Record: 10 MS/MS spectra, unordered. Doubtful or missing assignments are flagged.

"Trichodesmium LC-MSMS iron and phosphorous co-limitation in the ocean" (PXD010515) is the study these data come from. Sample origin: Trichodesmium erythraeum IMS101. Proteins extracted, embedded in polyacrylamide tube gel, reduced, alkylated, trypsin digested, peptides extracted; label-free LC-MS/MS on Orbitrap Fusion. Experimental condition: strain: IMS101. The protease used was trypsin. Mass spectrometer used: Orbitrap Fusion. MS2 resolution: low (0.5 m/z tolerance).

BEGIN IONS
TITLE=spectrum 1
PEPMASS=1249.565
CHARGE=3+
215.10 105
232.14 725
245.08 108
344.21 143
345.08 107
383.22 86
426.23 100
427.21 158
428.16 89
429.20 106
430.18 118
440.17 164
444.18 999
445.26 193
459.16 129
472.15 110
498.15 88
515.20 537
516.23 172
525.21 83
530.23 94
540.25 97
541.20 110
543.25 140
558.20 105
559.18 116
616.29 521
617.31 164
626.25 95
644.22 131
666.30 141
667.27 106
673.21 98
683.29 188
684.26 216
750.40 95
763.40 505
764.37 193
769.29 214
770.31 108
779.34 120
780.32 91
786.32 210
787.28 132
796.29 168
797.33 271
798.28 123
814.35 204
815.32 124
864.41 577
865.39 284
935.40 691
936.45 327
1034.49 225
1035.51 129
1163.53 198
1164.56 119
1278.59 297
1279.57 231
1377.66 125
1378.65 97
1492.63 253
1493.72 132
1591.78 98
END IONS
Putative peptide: EDLNGDGIINEGEQDIDGDGVVDVDEVATFTAPDGR
Confidence: 0.90
Other possibilities: none
Modifications: none
Annotation:
232.14 y2
444.18 y4
515.20 y5
616.29 y6
763.40 y7
864.41 y8
935.40 y9
1034.49 y10
1163.53 y11
1278.59 y12
1377.66 y13
1492.63 y14
1591.78 y15
245.08 b2
472.15 b4
644.22 b6
814.35 b8
215.10 y2-NH3
426.23 y4-H2O
427.21 y4-NH3
626.25 b6-H2O
683.29 b7-H2O
684.26 b7-NH3
797.33 b8-NH3
673.21 a7
786.32 a8
796.29 b8-H2O or y15++
445.26 y4 13C
516.23 y5 13C
617.31 y6 13C
764.37 y7 13C
798.28 b8-NH3 13C
815.32 b8 13C
865.39 y8 13C
936.45 y9 13C
1035.51 y10 13C
1164.56 y11 13C
1279.57 y12 13C
1378.65 y13 13C
1493.72 y14 13C

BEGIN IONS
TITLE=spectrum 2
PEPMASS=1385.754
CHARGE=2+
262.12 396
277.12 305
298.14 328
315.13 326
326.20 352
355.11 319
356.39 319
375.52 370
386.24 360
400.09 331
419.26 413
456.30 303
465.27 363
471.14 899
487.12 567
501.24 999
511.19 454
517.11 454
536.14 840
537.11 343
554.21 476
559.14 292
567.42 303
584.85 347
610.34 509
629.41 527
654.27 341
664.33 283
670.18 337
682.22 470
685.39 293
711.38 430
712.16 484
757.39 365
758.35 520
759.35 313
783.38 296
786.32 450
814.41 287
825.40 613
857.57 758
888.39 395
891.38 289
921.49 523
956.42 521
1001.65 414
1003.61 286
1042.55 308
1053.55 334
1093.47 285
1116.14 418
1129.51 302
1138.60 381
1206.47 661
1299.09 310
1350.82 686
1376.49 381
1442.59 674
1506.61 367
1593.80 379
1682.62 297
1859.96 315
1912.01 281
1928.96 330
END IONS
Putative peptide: SALQNAGSIAGMVLTTEAVVVEKPEKK
Confidence: 0.90
Other possibilities: none
Modifications: none
Annotation:
501.24 y4
629.41 y5
758.35 y6
857.57 y7
956.42 y8
1928.96 y18
1093.47 y21++
400.09 b4
1912.01 y18-NH3
711.38 b8-H2O
825.40 b9-NH3
814.41 a9
1376.49 p-H2O++
759.35 y6 13C

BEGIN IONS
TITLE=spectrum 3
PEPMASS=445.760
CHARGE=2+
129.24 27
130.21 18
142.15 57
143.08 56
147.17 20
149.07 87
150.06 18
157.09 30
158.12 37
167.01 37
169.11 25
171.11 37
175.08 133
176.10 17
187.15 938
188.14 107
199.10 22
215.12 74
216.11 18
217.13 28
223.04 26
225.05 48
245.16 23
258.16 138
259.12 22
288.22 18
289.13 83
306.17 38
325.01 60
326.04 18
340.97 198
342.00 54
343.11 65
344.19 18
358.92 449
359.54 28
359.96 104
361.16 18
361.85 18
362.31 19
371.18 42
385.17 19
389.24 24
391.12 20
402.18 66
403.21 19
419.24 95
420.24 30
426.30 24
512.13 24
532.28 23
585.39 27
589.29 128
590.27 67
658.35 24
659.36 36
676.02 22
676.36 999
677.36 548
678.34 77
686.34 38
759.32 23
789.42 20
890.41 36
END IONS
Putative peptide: TISGIIMR
Confidence: 0.99
Other possibilities: none
Modifications: none
Annotation:
175.08 y1
306.17 y2
419.24 y3
532.28 y4
589.29 y5
676.36 y6
789.42 y7
215.12 b2
585.39 b6
157.09 y1-H2O
158.12 y1-NH3
289.13 y2-NH3
402.18 y3-NH3
658.35 y6-H2O
659.36 y6-NH3
187.15 a2
403.21 y3-NH3 13C
420.24 y3 13C
677.36 y6 13C

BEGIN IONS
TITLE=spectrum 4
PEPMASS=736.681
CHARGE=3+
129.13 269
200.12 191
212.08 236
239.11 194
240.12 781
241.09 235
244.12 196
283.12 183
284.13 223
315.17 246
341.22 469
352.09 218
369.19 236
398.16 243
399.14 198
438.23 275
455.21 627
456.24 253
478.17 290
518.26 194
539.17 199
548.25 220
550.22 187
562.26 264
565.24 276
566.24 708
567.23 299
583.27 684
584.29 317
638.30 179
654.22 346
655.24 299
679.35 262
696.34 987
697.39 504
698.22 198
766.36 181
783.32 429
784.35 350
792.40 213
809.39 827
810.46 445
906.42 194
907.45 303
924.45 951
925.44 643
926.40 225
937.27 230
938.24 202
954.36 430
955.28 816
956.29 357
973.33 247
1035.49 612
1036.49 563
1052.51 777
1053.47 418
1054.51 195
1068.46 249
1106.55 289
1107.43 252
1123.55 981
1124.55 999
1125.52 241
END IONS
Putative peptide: QQEGNDENGLAQDLLQNGHK
Confidence: 0.90
Other possibilities: none
Modifications: none
Annotation:
284.13 y2
341.22 y3
455.21 y4
583.27 y5
696.34 y6
809.39 y7
924.45 y8
1052.51 y9
1123.55 y10
562.26 y10++
438.23 y4-NH3
565.24 y5-H2O
679.35 y6-NH3
792.40 y7-NH3
906.42 y8-H2O
1106.55 y10-NH3
638.30 y12-H2O++
239.11 b2-H2O
539.17 b5-H2O
654.22 b6-H2O
955.28 b9-NH3
129.13 y1-H2O or b2++
369.19 b3-NH3 or y10-H2O+++
954.36 b9-H2O or b18-H2O++
456.24 y4 13C
584.29 y5 13C
697.39 y6 13C
810.46 y7 13C
925.44 y8 13C
956.29 b9-NH3 13C
1053.47 y9 13C
1107.43 y10-NH3 13C

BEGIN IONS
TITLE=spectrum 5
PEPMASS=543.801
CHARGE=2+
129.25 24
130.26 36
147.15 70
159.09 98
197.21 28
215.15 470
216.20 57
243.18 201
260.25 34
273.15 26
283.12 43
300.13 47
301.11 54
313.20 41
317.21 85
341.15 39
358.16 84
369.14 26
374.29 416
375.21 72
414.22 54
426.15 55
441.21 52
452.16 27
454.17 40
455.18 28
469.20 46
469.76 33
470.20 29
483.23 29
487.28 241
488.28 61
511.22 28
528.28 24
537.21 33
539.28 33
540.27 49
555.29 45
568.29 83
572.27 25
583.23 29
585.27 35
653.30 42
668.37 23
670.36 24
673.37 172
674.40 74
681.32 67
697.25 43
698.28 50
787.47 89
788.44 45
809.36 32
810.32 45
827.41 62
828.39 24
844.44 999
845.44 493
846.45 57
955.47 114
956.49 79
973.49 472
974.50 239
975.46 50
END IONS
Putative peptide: IEGNWLGGIK
Confidence: 0.99
Other possibilities: none
Modifications: none
Annotation:
147.15 y1
260.25 y2
317.21 y3
374.29 y4
487.28 y5
673.37 y6
787.47 y7
844.44 y8
973.49 y9
243.18 b2
300.13 b3
414.22 b4
955.47 y9-H2O
583.23 b5-NH3
809.36 b8-H2O
810.32 b8-NH3
215.15 a2
572.27 a5
159.09 immonium W
375.21 y4 13C
488.28 y5 13C
674.40 y6 13C
788.44 y7 13C
845.44 y8 13C
974.50 y9 13C

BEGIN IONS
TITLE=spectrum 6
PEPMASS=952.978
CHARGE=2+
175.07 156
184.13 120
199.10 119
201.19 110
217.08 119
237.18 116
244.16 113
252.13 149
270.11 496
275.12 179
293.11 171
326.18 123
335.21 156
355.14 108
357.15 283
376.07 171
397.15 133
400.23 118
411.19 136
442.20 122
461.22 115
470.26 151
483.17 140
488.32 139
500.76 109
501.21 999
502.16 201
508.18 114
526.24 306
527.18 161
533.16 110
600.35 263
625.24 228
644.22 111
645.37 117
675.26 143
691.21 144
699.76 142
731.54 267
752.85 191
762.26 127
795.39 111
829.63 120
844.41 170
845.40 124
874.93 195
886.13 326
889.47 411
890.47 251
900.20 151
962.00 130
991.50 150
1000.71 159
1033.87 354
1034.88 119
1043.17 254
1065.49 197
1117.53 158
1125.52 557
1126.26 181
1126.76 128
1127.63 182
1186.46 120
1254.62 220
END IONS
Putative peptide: ISSVTYEPLADEVPEGAK
Confidence: 0.90
Other possibilities: none
Modifications: none
Annotation:
275.12 y3
501.21 y5
600.35 y6
844.41 y8
1125.52 y11
1254.62 y12
201.19 b2
488.32 b5
270.11 b3-H2O
470.26 b5-H2O
762.26 b7-H2O
502.16 y5 13C

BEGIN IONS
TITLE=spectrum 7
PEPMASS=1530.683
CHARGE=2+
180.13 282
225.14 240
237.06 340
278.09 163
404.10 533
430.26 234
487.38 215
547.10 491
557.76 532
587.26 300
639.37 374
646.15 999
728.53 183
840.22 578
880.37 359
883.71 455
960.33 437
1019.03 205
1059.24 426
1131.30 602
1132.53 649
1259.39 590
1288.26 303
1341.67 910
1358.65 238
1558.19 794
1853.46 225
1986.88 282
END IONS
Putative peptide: (-17.03)-QGYQEGENANNASDLELLNHPSYQETR
Confidence: 0.60
Other possibilities: none
Annotation:
880.37 y7
1131.30 y9
1986.88 y17
646.15 b6
960.33 b9
1259.39 b12

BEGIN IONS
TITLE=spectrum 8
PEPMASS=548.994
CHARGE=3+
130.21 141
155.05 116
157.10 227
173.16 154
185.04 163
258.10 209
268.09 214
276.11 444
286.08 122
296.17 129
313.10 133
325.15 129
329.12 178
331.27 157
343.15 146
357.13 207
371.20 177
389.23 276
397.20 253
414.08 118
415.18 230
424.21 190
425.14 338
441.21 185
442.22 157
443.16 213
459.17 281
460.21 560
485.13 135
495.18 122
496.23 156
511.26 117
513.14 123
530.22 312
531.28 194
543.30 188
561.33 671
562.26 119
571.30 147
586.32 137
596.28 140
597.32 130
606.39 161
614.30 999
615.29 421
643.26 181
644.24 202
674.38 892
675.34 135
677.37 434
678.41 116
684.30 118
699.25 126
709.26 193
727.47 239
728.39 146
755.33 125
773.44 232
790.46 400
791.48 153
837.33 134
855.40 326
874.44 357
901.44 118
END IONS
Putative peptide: KELTAAIQLAFQLAK
Confidence: 0.99
Other possibilities: none
Modifications: none
Annotation:
331.27 y3
459.17 y4
606.39 y5
677.37 y6
790.46 y7
460.21 y8++
258.10 b2
371.20 b3
543.30 b5
614.30 b6
727.47 b7
855.40 b8
441.21 y4-H2O
773.44 y7-NH3
596.28 b6-H2O
343.15 a3
586.32 a6
615.29 b6 13C
678.41 y6 13C
728.39 b7 13C
791.48 y7 13C

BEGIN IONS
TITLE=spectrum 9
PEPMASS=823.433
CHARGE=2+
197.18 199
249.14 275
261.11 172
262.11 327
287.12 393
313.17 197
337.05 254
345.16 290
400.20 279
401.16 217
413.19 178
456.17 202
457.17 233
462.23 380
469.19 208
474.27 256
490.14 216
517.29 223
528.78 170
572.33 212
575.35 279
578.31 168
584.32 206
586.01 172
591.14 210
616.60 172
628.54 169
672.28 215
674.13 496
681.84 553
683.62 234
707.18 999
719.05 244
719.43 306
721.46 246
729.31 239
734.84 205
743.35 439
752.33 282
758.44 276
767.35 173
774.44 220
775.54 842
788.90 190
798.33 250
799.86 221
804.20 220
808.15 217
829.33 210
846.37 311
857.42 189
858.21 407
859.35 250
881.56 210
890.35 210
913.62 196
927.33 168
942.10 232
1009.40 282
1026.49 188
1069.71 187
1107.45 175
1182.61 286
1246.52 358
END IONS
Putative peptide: ASQILNEM(+15.99)GLVQQAK
Confidence: 0.90
Other possibilities: none
Modifications: oxidation on M8
Annotation:
474.27 y4
743.35 y7
890.35 y8
1246.52 y11
287.12 b3
400.20 b4
456.17 y4-H2O

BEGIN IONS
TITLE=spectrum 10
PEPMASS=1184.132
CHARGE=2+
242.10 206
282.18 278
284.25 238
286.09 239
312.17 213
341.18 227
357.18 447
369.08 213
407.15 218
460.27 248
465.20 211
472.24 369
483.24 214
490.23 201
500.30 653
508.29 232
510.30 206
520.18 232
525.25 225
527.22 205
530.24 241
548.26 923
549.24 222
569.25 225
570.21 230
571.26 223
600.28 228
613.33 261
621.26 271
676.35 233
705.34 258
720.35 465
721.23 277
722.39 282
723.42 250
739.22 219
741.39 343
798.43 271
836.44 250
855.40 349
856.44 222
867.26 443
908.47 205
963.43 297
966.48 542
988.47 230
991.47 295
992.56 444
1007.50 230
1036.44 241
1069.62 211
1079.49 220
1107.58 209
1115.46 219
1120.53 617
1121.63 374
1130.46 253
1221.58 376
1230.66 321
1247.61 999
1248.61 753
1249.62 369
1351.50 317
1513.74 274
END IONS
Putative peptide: LGISEIQLHEPALVFGDSSNLK
Confidence: 0.99
Other possibilities: none
Modifications: none
Annotation:
548.26 y5
720.35 y7
867.26 y8
966.48 y9
1079.49 y10
1247.61 y12
1513.74 y14
284.25 b3
500.30 b5
613.33 b6
741.39 b7
991.47 b9
1120.53 b10
242.10 y2-H2O
357.18 y3-NH3
530.24 y5-H2O
483.24 b5-NH3
836.44 b8-H2O
472.24 a5
963.43 a9
549.24 y5 13C
721.23 y7 13C
1121.63 b10 13C
1248.61 y12 13C